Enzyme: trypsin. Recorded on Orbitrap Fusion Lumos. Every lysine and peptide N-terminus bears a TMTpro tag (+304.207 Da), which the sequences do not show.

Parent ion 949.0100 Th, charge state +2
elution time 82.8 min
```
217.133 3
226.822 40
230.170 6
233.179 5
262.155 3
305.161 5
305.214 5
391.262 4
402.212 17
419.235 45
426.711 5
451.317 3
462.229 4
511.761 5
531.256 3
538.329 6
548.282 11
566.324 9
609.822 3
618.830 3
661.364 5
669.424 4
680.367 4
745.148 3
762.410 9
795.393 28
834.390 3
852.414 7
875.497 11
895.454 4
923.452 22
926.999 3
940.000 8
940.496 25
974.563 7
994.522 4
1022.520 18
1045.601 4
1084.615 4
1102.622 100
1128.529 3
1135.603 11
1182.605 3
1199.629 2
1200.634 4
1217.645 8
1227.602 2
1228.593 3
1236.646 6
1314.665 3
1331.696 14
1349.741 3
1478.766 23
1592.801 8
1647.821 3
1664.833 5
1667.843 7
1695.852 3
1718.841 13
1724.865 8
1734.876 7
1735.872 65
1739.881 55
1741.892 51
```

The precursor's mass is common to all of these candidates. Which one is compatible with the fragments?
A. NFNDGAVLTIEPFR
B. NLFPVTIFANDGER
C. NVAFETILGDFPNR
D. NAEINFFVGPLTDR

A
b and y ions matched to peaks: 20 for A, 1 for B, 1 for C and 1 for D.

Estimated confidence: high, 99%
Ions assigned:
  1102.622 y10
  419.235 y3
  795.393 b4
  940.496 parent-NH3^2
  1478.766 b11
  923.452 b6
  1022.520 b7
  402.212 y3-NH3
  1331.696 y12
  1135.603 b8
  875.497 y7
  548.282 y4
  566.324 b2
  762.410 y6
  1217.645 y11
  940.000 parent-H2O^2
  974.563 y8
  852.414 b5
  1236.646 b9
  538.329 a2
  305.161 y2-NH3
  305.214 whole tag
  661.364 y5
  680.367 b3
  391.262 a1
  1045.601 y9
  895.454 a6
  1084.615 y10-H2O
  994.522 a7
  1314.665 y12-NH3
  531.256 y4-NH3
  1349.741 b10
  1199.629 y11-H2O